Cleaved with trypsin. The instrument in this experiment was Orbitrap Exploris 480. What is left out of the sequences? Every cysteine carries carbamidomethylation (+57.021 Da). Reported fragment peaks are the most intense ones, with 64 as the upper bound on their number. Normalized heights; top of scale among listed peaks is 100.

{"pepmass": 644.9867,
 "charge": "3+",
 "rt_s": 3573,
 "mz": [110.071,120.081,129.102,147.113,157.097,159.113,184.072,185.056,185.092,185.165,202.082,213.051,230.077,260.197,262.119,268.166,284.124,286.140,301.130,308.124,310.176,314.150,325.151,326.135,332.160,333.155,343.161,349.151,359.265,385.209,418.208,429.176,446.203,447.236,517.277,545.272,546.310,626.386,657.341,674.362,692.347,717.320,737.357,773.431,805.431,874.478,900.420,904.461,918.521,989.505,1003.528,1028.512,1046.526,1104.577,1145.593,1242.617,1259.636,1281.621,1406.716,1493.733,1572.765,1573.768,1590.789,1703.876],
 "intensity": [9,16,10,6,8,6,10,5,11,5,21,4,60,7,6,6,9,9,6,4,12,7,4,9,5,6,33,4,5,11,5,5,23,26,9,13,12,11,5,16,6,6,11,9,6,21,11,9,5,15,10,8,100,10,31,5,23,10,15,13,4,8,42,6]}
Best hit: NDLPSFNVGDTVQVHYK
Conf.: confident, 99%
Could also be: n/a
Formula: C86H129N23O28
Bonds covered: 14 of 16
Precursor neutral mass: 1931.938 Da
Residues whose order the peaks leave open: N1-D2, Q13-V14
What each peak is: 1046.53 y9, 230.08 b2, 1590.79 y14, 343.16 b3, 1145.59 y10, 447.24 y3, 446.20 int PSFN, 1259.64 y11, 202.08 a2, 874.48 y7, 674.36 y5, 120.08 immonium F, 1406.72 y12, 989.51 y8, 1493.73 y13, 545.27 int PSFNV, 310.18 y2, 185.09 int PS, 129.10 y1-H2O, 773.43 y6, 110.07 immonium H, 326.14 b3-NH3, 1028.51 y9-H2O, 157.10 int VG, 1573.77 y14-NH3, 314.15 int PSF-H2O, 301.13 int HY, 1703.88 y15, 262.12 int FN, 147.11 y1, 1242.62 y11-NH3, 332.16 int PSF, 418.21 int FNVG, 657.34 y5-NH3, 325.15 b3-H2O, 213.05 b2-NH3, 349.15 int SFN
Another precursor seems to contribute: SVGELLQNQFR (2+), giving 692.35 y5, 805.43 y6, 918.52 y7, 1104.58 y9